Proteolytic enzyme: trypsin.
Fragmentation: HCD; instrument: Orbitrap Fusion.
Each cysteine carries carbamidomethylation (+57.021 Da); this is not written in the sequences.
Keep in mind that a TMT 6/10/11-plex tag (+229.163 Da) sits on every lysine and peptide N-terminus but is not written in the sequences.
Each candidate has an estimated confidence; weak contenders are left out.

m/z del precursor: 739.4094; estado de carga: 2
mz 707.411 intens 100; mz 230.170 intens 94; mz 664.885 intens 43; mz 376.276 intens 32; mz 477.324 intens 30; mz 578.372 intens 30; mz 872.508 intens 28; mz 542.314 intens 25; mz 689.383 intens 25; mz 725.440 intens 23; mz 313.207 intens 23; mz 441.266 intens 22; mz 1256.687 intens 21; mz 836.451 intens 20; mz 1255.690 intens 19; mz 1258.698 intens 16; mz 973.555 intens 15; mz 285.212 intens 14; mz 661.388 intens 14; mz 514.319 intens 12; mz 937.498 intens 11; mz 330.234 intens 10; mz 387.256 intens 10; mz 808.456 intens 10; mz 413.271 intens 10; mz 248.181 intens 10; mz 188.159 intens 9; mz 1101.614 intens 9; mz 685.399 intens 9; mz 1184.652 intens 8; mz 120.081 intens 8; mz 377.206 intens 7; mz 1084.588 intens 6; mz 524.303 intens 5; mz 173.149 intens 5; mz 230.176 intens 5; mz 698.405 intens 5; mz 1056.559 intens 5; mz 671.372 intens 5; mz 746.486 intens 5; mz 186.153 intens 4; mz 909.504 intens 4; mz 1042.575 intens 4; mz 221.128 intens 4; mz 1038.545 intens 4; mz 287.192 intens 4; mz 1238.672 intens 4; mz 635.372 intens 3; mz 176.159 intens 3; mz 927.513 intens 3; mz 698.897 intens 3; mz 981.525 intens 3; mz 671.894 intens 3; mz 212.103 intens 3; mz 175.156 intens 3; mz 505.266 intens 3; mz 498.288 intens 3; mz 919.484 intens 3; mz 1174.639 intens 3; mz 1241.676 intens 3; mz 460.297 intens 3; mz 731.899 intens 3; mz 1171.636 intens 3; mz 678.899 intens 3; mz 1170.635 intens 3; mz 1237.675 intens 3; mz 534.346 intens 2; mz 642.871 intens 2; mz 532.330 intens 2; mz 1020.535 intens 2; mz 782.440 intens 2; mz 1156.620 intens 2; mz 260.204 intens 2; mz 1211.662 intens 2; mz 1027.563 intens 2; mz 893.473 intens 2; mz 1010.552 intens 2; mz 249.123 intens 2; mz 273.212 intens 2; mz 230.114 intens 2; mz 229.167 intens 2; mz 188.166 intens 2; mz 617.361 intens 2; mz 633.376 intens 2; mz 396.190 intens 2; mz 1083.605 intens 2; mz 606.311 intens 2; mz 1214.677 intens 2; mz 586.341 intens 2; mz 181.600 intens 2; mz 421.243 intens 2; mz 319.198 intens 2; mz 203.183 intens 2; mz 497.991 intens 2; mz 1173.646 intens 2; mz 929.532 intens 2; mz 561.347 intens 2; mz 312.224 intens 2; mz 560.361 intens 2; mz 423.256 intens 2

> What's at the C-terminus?
It is lysine (K).

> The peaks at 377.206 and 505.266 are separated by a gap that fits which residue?
Between the peaks lies a gap of 128.060, matching glutamine (Q), for which the residue mass is 128.059.

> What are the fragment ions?
y1 +K	376.28
y2 +T	477.32
y3 +T	578.37
y4 +F	725.44
y5 +F	872.51
y6 +T	973.56
y7 +Q	1101.61
b1 +M[Oxidation]	377.21
b2 +Q	505.27
b3 +T	606.31
y2-NH3	460.30
y3-H2O	560.36
y3-NH3	561.35
y7-H2O	1083.61
y7-NH3	1084.59
b2-CH4SO	441.27
b3-CH4SO	542.31
b4-CH4SO	689.38
b5-CH4SO	836.45
b6-CH4SO	937.50
b7-CH4SO	1038.55
parent-CH4SO^2	707.41
internal TFF	396.19
imm. F	120.08
tag ion	230.17

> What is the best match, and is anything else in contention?
* M[Oxidation]QTFFTTK | near certain, 99%